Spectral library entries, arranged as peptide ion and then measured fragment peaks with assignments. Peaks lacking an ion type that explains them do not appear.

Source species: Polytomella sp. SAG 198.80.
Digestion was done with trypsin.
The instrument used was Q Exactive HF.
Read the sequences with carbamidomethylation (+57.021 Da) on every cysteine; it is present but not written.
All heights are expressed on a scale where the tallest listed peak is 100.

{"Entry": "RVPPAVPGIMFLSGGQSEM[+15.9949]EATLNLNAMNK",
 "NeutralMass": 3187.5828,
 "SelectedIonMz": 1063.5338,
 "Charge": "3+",
 "peakList": [[256.177,4,"b2"],[261.156,7,"y2"],[365.217,5,"internal VPPA"],[392.194,6,"y3"],[399.208,4,"internal PGIM"],[463.232,16,"y4"],[509.796,9,"b10^2"],[521.318,10,"b5"],[546.270,4,"internal PGIMF"],[560.254,5,"y5-NH3"],[577.276,23,"y5"],[583.335,4,"b11^2"],[592.392,35,"a6"],[620.385,100,"b6"],[690.354,10,"y6"],[717.428,6,"b7"],[774.466,9,"b8"],[787.367,6,"y7-NH3"],[804.403,43,"y7"],[887.548,42,"b9"],[917.474,22,"y8"],[1089.573,12,"y10"],[1165.637,62,"b11"],[1218.618,26,"y11"],[1278.714,52,"b12"],[1422.778,43,"b14"]]}
Match confidence: confident

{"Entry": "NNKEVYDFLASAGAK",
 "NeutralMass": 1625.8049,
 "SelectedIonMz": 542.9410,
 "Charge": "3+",
 "peakList": [[120.081,23,"immonium F"],[136.075,10,"immonium Y"],[147.112,6,"y1"],[235.105,5,"b4-NH3^2"],[275.170,10,"y3"],[279.097,5,"internal YD"],[340.161,5,"b3-NH3"],[346.208,10,"y4"],[433.239,28,"y5"],[504.276,100,"y6"],[585.297,26,"b5"],[617.362,44,"y7"],[764.428,23,"y8"],[863.383,32,"b7"]]}
Match confidence: confident

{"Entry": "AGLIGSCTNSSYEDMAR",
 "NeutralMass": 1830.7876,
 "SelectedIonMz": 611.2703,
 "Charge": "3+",
 "peakList": [[136.076,12,"immonium Y"],[242.151,14,"b3"],[246.157,14,"y2"],[377.197,16,"y3"],[492.225,27,"y4"],[621.262,39,"y5"],[766.317,41,"y6-H2O"],[784.337,88,"y6"],[843.359,60,"y15-H2O^2"],[871.359,31,"y7"],[958.377,100,"y8"]]}
Match confidence: confident